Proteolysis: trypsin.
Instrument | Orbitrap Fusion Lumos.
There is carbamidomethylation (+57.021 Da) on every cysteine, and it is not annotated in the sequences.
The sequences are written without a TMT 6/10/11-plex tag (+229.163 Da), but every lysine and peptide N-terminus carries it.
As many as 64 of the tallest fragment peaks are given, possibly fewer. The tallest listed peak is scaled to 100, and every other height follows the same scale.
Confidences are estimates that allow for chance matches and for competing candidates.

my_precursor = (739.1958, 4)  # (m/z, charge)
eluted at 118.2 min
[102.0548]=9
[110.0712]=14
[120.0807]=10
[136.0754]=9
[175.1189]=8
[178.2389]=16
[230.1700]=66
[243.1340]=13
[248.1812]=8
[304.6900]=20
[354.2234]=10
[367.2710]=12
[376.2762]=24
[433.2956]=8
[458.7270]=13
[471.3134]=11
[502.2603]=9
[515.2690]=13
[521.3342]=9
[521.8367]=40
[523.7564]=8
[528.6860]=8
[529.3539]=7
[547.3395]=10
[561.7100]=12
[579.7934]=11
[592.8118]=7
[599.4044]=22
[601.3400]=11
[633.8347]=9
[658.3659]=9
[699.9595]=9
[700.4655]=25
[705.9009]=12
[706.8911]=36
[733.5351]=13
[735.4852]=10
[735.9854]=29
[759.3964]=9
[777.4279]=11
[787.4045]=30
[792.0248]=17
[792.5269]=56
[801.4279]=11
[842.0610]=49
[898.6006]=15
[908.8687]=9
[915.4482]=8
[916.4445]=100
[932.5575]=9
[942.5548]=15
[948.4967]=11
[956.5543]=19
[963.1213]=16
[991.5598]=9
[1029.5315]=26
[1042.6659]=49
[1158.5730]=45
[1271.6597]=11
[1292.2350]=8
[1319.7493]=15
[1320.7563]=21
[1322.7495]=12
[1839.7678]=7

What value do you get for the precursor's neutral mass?
2952.754 Da, calculated as (m/z − 1.00728) × 4.

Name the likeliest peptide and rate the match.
{"EIEGEEIEIVLAKPPDKK": "99%"}

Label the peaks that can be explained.
376.2762 → y1
733.5351 → y2
367.2710 → y2++
1042.6659 → y5
521.8367 → y5++
700.4655 → y6++
735.9854 → y7++
792.5269 → y8++
528.6860 → y8+++
842.0610 → y9++
561.7100 → y9+++
898.6006 → y10++
599.4044 → y10+++
963.1213 → y11++
601.3400 → b3
658.3659 → b4
787.4045 → b5
916.4445 → b6
1029.5315 → b7
1158.5730 → b8
1271.6597 → b9
956.5543 → b13++
243.1340 → internal IE
102.0548 → immonium E
230.1700 → whole tag